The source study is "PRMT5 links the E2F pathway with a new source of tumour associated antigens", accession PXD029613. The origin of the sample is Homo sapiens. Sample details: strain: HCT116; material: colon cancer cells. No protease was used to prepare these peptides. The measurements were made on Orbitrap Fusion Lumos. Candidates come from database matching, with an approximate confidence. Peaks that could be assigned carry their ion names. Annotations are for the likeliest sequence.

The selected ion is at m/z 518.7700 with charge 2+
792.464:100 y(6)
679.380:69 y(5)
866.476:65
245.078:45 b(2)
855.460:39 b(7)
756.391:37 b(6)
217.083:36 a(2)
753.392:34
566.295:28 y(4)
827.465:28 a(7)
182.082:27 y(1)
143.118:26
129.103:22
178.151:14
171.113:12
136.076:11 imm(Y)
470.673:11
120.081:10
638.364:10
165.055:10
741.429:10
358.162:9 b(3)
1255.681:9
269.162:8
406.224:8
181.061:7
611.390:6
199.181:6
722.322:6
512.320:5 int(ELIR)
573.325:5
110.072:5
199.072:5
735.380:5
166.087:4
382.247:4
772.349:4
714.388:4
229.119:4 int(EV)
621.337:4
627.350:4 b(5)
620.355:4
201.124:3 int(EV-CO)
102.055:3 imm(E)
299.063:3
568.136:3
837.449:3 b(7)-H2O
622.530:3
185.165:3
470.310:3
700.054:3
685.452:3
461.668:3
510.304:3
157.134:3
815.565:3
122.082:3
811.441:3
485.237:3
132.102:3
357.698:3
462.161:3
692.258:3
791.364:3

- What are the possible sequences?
  DELIREVY
Est. probability: 99%

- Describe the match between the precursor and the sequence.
  Expected m/z 518.7691; deviation +1.7 ppm.

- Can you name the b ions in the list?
  b2, b3, b5, b6 and b7.

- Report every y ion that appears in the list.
  y1, y4, y5 and y6.

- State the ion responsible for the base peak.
  m/z 792.464 is identified as y(6), representing the last 6 residues (LIREVY), charge 1+.